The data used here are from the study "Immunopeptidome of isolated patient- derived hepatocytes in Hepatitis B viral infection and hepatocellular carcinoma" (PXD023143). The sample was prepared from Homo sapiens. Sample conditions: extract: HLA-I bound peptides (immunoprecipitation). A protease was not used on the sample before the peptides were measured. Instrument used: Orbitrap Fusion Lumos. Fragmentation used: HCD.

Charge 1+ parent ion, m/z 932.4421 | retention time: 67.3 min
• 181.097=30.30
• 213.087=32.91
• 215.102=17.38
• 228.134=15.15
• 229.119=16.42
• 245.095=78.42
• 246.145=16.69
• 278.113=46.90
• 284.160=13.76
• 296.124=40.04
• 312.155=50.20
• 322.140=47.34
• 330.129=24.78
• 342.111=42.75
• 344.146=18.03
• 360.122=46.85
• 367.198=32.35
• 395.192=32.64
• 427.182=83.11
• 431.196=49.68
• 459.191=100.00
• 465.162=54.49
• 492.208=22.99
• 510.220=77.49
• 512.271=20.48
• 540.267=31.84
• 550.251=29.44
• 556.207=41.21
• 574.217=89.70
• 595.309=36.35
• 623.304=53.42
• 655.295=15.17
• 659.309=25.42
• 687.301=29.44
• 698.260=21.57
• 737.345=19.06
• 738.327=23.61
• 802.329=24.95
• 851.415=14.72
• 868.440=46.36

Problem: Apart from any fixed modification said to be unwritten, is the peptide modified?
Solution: Yes, it bears oxidation on M1.

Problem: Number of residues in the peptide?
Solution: 8 residues long.

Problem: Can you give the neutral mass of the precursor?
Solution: Applying (m/z − 1.00728) × 1 yields 931.435 Da.

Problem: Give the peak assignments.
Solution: {"459.191": "b4", "574.217": "b5", "427.182": "int PDVD", "245.095": "b2", "510.220": "b5-CH4SO", "623.304": "b6-CH4SO", "312.155": "int PDV", "431.196": "a4", "360.122": "b3", "868.440": "precursor-CH4SO", "556.207": "b5-H2O", "296.124": "b3-CH4SO", "395.192": "b4-CH4SO", "540.267": "int PDVDL", "181.097": "b2-CH4SO", "687.301": "b6", "659.309": "a6", "330.129": "int DVD", "737.345": "b7-CH4SO", "246.145": "y2", "228.134": "y2-H2O"}

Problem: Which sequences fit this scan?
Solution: M[+15.9949]PDVDLNL (confident)

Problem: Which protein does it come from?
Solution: Neuroblast differentiation-associated protein AHNAK (AHNAK, Q09666), residues 1325 to 1332.

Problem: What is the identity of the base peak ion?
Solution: The peak at m/z 459.191 is assigned to b4, which represents the first 4 residues (MPDV), charge 1+.